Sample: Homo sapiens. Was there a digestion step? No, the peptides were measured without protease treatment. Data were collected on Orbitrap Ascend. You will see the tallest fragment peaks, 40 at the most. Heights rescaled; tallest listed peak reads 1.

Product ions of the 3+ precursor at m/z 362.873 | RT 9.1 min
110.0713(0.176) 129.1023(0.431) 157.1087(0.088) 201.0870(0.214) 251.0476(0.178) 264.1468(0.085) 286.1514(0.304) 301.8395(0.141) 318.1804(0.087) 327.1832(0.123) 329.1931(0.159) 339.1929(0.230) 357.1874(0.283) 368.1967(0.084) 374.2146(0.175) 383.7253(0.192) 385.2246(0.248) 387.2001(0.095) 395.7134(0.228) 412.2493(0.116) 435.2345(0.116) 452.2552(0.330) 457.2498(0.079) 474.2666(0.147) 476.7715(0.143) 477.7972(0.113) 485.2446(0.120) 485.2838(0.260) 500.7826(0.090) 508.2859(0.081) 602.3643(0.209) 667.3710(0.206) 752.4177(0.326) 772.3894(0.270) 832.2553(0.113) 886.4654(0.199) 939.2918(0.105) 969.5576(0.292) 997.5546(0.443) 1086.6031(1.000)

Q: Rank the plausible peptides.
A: REAQKRVEA - 99%

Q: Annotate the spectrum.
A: y2-H2O (201.0870); b2 (286.1514); a3 (329.1931); b3 (357.1874); b6++ (385.2246); a4 (457.2498); y4 (474.2666); b4 (485.2446); y5 (602.3643); b6-NH3 (752.4177); a8 (969.5576); b8 (997.5546); precursor (1086.6031)